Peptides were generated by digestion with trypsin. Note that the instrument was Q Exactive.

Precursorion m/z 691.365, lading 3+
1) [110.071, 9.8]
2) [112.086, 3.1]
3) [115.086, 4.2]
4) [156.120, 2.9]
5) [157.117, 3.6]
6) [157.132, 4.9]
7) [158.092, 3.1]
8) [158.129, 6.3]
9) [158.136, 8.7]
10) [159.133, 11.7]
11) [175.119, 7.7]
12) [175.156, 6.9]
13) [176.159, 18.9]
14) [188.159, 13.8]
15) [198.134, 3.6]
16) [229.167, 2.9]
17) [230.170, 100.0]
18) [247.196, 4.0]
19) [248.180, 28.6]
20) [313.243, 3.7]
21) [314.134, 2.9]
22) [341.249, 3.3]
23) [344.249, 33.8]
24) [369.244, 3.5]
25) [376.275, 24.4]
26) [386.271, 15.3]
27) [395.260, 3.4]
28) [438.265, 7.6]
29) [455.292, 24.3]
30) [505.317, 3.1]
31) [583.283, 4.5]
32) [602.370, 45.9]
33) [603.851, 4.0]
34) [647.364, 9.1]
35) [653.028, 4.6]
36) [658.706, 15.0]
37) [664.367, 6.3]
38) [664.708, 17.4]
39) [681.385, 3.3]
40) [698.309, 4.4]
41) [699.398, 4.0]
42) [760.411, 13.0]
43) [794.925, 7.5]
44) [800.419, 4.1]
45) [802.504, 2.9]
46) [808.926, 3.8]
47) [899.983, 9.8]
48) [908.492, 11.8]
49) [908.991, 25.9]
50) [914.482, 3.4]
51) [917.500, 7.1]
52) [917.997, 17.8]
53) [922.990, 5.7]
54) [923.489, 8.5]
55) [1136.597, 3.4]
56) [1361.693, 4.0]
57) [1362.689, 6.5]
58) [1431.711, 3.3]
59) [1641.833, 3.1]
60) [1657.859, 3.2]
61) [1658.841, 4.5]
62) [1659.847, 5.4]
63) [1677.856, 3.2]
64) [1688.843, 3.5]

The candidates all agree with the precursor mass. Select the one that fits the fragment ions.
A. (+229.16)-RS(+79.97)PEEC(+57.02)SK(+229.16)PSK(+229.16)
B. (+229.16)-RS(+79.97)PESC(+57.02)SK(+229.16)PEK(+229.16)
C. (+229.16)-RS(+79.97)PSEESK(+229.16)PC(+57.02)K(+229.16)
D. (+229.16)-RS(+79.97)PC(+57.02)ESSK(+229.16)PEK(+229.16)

B fits best. Matches among the b and y ions: 4 for A, 7 for B, 4 for C and 5 for D.

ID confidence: 95%
Labelled peaks: 230.170 = tag ion, 602.370 = y3, 376.275 = y1, 455.292 = b2-H3PO4, 386.271 = b1, 658.706 = precursor-H3PO4^3+, 760.411 = y9^2+, 647.364 = y7^2+, 794.925 = y10-H3PO4^2+, 603.851 = y6^2+, 681.385 = b4-H3PO4, 112.086 = immonium R-NH3, 505.317 = y2, 314.134 = int PES